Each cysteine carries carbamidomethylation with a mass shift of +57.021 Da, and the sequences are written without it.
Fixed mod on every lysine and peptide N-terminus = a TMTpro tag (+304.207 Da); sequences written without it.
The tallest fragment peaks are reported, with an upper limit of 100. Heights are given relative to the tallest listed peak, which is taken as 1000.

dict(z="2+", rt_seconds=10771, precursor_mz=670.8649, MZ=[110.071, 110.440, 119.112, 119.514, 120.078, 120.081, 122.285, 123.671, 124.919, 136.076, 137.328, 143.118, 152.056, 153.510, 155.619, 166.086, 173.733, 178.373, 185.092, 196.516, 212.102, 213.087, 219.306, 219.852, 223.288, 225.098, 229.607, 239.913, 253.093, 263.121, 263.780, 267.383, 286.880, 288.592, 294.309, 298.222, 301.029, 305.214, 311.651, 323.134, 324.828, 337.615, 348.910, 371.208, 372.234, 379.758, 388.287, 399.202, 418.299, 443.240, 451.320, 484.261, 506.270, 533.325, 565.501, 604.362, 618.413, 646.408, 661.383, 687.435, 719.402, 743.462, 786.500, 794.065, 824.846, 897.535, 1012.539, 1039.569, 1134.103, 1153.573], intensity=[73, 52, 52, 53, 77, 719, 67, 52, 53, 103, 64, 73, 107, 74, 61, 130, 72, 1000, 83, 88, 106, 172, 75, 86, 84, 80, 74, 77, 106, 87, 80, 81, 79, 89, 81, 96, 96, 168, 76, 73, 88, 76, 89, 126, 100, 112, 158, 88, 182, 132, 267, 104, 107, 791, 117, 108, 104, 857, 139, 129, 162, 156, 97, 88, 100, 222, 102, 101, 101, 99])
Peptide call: LDLPPGFMF
How sure: very strong
Elemental formula: C59[13C]7H98N10[15N]2O15S | Calculated mass: 1339.7171 Da | Bonds covered: 6 of 8 | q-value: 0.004 | From protein: Myc box-dependent-interacting protein 1 (Bin1, O08539) | Precursor neutral mass: 1339.715 Da
Matched peaks: 166.086 is y1, 418.299 is b1, 533.325 is b2, 646.408 is b3, 743.462 is b4, 897.535 is b6, 618.413 is a3, 399.202 is int PPGF, 120.081 is imm F, 305.214 is cleaved tag

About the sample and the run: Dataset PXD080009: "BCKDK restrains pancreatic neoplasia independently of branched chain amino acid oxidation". Organism(s): Mus musculus. Recorded for this sample: material: pancreas tissue; extract: phosphopeptide enrichment (Fe-NTA). The sample was digested using trypsin. Spectra from Orbitrap Fusion Lumos, fragmentation method HCD.